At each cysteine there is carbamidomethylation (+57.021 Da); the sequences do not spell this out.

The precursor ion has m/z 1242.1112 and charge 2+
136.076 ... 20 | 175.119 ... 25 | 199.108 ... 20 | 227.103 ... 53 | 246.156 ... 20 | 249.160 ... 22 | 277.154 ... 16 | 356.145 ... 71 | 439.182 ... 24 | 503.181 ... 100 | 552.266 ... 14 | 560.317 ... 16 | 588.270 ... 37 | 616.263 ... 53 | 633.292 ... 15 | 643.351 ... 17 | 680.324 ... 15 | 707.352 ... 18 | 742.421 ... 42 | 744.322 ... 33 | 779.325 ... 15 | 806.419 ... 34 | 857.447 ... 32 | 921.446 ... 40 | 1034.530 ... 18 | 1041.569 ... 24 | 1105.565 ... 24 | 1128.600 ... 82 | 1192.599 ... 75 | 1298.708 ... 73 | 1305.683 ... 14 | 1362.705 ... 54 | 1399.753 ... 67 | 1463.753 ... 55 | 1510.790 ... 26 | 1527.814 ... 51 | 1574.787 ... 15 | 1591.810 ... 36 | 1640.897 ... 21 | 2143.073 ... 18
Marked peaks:
ion	m/z
y1 +R	175.119
y2 +A	246.156
y5 +NSI	560.317
y6 +M(+15.99)	707.352
y7 +V	806.419
y8 +D	921.446
y9 +I	1034.530
y10 +A	1105.565
y11 +S	1192.599
y12 +I	1305.683
y13 +G	1362.705
y14 +T	1463.753
y15 +Q	1591.810
b2 +IY	277.154
b6	779.325
y6-CH4SO	643.351
y7-CH4SO	742.421
y8-CH4SO	857.447
y10-CH4SO	1041.569
y11-CH4SO	1128.600
y13-CH4SO	1298.708
y14-CH4SO	1399.753
y15-CH4SO	1527.814
y15-NH3	1574.787
y16-CH4SO	1640.897
y20-CH4SO	2143.073
a2	249.160
internal PEE	356.145
internal PEEM(+15.99)	503.181
internal PEEM(+15.99)I	616.263
internal PEEM(+15.99)IQ	744.322
imm. Y	136.076
Peptide: IYPEEM(+15.99)IQTGISAIDVM(+15.99)NSIAR [very strong]
Mods: oxidation on M6 and oxidation on M17; Calculated mass: 2482.2084 Da; Precursor error: -0.2 ppm; Matched intensity: 86%; Bond coverage: 15 of 21; Precursor neutral mass: 2482.208 Da; Residues the ladder does not order: I1-Y2, P3-M6, N18-I20

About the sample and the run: Species in the dataset: Spodoptera frugiperda and Trichoplusia ni. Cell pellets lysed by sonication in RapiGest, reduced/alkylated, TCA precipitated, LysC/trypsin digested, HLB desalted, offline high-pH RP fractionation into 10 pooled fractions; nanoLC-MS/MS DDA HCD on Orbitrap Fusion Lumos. Recorded for this sample: strain: Sf21; material: cells; extract: tryptic peptides, high pH reversed-phase prefractionated; method: MaxQuant Andromeda peak list, HCD FTMS. The digestion used trypsin. The software merged each recognised isotope cluster into one peak at charge 1.